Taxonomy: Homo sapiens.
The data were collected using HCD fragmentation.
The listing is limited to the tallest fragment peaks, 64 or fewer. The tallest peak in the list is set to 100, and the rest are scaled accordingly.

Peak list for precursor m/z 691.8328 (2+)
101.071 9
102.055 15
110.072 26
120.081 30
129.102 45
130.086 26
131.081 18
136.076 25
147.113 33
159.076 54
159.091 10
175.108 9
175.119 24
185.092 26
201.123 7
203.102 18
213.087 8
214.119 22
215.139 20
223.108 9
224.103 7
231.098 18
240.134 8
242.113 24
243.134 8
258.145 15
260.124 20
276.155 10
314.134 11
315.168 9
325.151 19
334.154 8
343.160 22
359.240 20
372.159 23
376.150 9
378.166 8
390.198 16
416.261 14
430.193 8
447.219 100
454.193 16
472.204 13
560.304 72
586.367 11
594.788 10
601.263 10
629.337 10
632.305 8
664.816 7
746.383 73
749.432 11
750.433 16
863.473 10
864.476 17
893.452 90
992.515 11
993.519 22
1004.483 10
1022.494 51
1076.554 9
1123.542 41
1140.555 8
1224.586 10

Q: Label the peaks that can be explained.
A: 147.113 is y1 +K | 276.155 is y2 +E | 390.198 is y3 +N | 447.219 is y4 +G | 560.304 is y5 +L | 746.383 is y6 +W | 893.452 is y7 +F | 1022.494 is y8 +E | 1123.542 is y9 +T | 1224.586 is y10 +T | 159.076 is b2 +TG | 260.124 is b3 +T | 129.102 is y1-H2O | 130.086 is y1-NH3 | 258.145 is y2-H2O | 430.193 is y4-NH3 | 1004.483 is y8-H2O | 632.305 is y11-H2O²⁺ | 242.113 is b3-H2O | 343.160 is b4-H2O | 472.204 is b5-H2O | 131.081 is a2 | 175.108 is TT-CO internal | 185.092 is TT-H2O internal | 203.102 is TT internal | 213.087 is TE-H2O internal | 231.098 is TE internal | 334.154 is FW internal | 378.166 is TEF internal | 102.055 is imm(E) | 120.081 is imm(F) | 159.091 is imm(W)

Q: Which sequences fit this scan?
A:
#1 TGTTEFWLGNEK (99%)